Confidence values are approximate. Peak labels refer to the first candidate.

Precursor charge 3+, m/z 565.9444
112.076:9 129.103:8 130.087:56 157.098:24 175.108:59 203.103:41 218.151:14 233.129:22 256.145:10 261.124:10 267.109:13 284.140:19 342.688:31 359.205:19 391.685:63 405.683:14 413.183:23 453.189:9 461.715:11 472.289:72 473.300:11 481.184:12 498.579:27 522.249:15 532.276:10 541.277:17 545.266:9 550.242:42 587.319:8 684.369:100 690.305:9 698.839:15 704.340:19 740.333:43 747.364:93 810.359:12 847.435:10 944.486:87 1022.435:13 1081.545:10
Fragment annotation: y(3) +PSR (359.205), y(4) +L (472.289), y(5) +D (587.319), y(6) +P (684.369), y(6)++ (342.688), y(7) +Y (847.435), y(8) +P (944.486), y(9) +H (1081.545), y(9)++ (541.277), y(11)++ +WE (698.839), y(12)++ +P (747.364), y(12)+++ (498.579), b(2) +TT (203.103), y(9)-H2O++ (532.276), a(2) (175.108), internal-PY-CO (233.129), internal-PW-CO (256.145), internal-PY (261.124), internal-EH (267.109), internal-PW (284.140), internal-PWE (413.183), internal-WEH (453.189), internal-PWEH (550.242), internal-PWEHPY (810.359)
Proposed sequence: TTPWEHPYPDLPSR [confident]
Mods: none; Formula: C78H110N20O23; Monoisotopic mass: 1694.8053 Da; Stretches of unproven order: W4-E5, P12-R14

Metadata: The biological material was derived from Homo sapiens. Fragmentation method: HCD.